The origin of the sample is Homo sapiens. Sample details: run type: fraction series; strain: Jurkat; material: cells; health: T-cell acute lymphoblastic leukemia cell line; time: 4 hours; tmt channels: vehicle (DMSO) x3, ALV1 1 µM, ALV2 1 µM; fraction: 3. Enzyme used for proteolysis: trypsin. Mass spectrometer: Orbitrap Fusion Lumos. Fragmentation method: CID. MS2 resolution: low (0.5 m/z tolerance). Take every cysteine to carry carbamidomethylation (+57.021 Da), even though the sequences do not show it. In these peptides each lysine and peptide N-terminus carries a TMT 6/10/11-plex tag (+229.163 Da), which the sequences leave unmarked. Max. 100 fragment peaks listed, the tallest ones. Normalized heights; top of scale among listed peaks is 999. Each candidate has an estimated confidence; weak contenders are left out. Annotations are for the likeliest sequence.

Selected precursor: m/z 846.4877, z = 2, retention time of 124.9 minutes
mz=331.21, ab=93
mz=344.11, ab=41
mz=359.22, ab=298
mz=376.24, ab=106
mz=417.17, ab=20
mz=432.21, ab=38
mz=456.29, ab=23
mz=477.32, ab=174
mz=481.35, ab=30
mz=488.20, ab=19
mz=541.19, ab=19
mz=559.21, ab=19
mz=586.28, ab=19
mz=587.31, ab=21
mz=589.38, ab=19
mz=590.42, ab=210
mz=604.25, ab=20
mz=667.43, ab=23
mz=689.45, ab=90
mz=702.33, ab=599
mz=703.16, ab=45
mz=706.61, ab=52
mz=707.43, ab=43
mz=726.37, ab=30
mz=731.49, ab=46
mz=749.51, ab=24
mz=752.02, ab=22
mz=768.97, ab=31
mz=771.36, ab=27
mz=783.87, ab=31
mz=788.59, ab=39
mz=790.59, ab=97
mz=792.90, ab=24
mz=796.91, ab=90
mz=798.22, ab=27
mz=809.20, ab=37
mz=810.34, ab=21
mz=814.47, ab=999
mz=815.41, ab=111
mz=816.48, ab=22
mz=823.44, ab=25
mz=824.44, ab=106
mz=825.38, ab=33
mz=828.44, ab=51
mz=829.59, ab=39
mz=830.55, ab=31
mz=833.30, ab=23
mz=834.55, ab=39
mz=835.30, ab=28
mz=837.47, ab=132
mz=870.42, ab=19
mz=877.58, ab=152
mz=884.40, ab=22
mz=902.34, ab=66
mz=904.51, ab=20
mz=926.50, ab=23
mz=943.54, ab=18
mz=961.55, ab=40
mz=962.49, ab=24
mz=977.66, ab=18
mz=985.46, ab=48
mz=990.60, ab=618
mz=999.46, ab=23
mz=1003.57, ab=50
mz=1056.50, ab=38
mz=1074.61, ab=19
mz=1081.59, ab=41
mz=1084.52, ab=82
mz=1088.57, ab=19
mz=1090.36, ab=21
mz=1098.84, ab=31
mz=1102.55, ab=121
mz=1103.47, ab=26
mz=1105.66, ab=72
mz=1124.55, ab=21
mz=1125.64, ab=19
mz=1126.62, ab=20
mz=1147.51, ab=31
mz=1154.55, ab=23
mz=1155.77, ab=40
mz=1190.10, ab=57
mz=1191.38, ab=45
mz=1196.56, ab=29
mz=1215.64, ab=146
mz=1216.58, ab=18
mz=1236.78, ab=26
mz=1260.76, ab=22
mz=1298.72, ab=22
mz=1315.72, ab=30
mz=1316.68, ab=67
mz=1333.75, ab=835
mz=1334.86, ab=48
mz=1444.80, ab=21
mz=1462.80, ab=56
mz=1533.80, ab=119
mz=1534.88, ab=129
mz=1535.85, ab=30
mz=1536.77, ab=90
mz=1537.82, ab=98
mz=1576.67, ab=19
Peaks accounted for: a(1) = 331.21; b(1) = 359.22; y(1) = 376.24; b(2) = 456.29; y(2) = 477.32; b(3) = 587.31; y(3) = 590.42; y(10)++ = 667.43; y(4) = 689.45; b(4) = 702.33; b(4) isotope = 703.16; y(5) = 790.59; prec-H2O++ = 837.47; y(6) = 877.58; b(6)-H2O = 884.40; b(7)-H2O = 985.46; y(7) = 990.60; b(7) = 1003.57; b(8)-H2O = 1084.52; b(8) = 1102.55; b(8) isotope = 1103.47; y(8) = 1105.66; b(9) = 1215.64; b(9) isotope = 1216.58; y(9) = 1236.78; b(10)-H2O = 1298.72; y(10)-H2O = 1315.72; y(10) = 1333.75; y(10) isotope = 1334.86
Potential peptides:
#1 EPMDLSTVITK - secure, 99%
PTMs: only the fixed ones; Molecular formula: C69[13C]8H132N14[15N]2O23S; Precursor mass error: +1.6 ppm; Cleavages seen: 10 of 10; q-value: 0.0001; Protein match: ATPase family AAA domain-containing protein 2B (ATAD2B, Q9ULI0); Position in protein: 1001-1011; Order not shown by the fragments: none